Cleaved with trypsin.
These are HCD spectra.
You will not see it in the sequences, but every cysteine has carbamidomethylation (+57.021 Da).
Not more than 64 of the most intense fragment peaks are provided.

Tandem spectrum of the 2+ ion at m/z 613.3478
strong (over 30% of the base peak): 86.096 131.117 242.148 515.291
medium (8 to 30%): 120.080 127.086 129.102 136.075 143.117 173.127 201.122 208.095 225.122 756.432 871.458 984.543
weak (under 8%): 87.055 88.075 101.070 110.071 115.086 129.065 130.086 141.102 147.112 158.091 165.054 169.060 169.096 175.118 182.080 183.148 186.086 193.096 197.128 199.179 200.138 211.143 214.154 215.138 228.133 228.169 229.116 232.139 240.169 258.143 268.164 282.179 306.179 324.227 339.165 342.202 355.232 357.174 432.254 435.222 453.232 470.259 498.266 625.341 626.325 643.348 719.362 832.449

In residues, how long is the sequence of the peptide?
The peptide is 11 residues long.

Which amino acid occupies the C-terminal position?
That is arginine (R).

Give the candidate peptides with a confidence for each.
LQLDIQPSVGR
Reliability: 99%
Could also be: none

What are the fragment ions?
m/z 175.118: y1
m/z 232.139: y2
m/z 515.291: y5
m/z 643.348: y6
m/z 756.432: y7
m/z 871.458: y8
m/z 984.543: y9
m/z 242.148: b2
m/z 355.232: b3
m/z 470.259: b4
m/z 158.091: y1-NH3
m/z 498.266: y5-NH3
m/z 625.341: y6-H2O
m/z 626.325: y6-NH3
m/z 225.122: b2-NH3
m/z 453.232: b4-NH3
m/z 214.154: a2
m/z 201.122: int. LD-CO
m/z 229.116: int. LD
m/z 342.202: int. LDI
m/z 357.174: int. QLD
m/z 86.096: immonium L/I
m/z 101.070: immonium Q

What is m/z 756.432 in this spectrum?
That peak, m/z 756.432, is y7: the last 7 residues (IQPSVGR), charge 1+.

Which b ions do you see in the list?
b2, b3 and b4.

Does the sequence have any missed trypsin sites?
There are none.

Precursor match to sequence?
Expected m/z 613.3486; deviation -1.3 ppm.